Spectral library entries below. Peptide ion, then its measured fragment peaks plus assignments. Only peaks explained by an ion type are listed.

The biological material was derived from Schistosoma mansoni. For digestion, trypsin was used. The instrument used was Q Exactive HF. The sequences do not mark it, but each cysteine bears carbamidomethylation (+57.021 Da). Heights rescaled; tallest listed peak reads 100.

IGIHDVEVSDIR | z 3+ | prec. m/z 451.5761
[288.20, 100] <y2>
[490.26, 32] <y4>
[110.07, 25] <immonium H>
[932.47, 22] <y8>
[589.33, 21] <y5>
[175.12, 20] <y1>
[764.39, 16] <b7>
[718.37, 15] <y6>
[253.09, 14] <int HD>
[536.28, 12] <b5>
[423.20, 11] <int GIHD>
[102.05, 10] <immonium E>
[635.35, 8] <b6>
[817.44, 7] <y7>
[403.23, 7] <y3>
[481.20, 5] <int HDVE>
[607.36, 5] <a6>
[271.18, 5] <y2-17>
[143.12, 4] <a2>
[914.46, 4] <y8-18>
[518.27, 4] <b5-18>
[158.09, 3] <y1-17>
[1069.52, 2] <y9>
[736.40, 2] <a7>
[308.17, 2] <int GIH>
[352.16, 2] <int HDV>
[421.25, 2] <b4>
[366.18, 2] <int IHD>
Est. probability: 99%

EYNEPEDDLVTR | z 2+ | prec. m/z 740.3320
[944.47, 100] <y8>
[389.15, 17] <b3-18>
[216.10, 15] <int NE-28>
[265.12, 14] <a2>
[718.37, 13] <y6>
[175.12, 12] <y1>
[603.35, 12] <y5>
[1187.56, 8] <y10>
[226.08, 7] <int NE-18>
[488.32, 7] <y4>
[275.10, 7] <b2-18>
[244.09, 6] <int NE>
[1073.51, 6] <y9>
[136.07, 6] <immonium Y>
[173.13, 5] <int VT-28>
[407.15, 5] <b3>
[201.12, 4] <int VT>
[102.06, 3] <a1>
Est. probability: 99%